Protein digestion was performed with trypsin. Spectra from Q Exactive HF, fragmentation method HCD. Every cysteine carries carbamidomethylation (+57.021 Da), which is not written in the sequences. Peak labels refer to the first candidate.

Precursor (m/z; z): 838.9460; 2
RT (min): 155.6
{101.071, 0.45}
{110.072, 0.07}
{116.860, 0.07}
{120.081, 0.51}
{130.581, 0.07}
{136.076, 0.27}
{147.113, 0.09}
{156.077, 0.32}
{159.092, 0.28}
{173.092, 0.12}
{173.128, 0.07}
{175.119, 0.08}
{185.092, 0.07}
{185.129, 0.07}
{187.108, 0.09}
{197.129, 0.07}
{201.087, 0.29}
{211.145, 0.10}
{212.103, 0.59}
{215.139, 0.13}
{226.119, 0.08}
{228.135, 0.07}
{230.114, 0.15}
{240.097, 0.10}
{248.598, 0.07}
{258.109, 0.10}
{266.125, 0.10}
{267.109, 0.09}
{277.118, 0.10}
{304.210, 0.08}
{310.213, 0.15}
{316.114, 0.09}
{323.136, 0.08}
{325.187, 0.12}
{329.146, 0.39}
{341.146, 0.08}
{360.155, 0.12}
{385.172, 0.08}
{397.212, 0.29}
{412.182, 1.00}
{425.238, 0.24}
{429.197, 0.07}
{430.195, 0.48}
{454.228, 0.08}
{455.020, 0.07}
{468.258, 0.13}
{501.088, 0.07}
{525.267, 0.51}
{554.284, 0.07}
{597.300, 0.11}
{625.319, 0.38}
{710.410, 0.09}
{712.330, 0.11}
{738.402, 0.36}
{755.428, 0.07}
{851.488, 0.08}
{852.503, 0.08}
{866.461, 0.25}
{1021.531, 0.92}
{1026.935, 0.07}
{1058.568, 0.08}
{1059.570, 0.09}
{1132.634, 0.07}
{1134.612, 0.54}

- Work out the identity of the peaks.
  156.077: y_1, 468.258: y_4, 597.300: y_5, 712.330: y_6, 1021.531: y_9, 1134.612: y_10, 201.087: b_2, 329.146: b_3, 430.195: b_4, 266.125: y_2-H2O, 267.109: y_2-NH3, 454.228: y_8-NH3++, 412.182: b_4-H2O, 525.267: b_5-H2O, 173.092: a_2, 185.129: int. AL, 197.129: int. TI-H2O, 211.145: int. LP, 212.103: int. QT-H2O, 215.139: int. TI, 230.114: int. QT, 240.097: int. EQ-H2O, 258.109: int. EQ, 310.213: int. PLV, 316.114: int. DEA, 425.238: int. PLVD, 429.197: int. DEAL, 554.284: int. PLVDE, 625.319: int. PLVDEA, 101.071: immonium Q, 110.072: immonium H

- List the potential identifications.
  AEQTILPLVDEALQH
Assignment confidence: near certain
Alternative assignments: none

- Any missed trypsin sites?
  It has none.

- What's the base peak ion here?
  m/z 412.182 is labelled b_4-H2O, which refers to the first 4 residues (AEQT), charge 1+ after loss of water.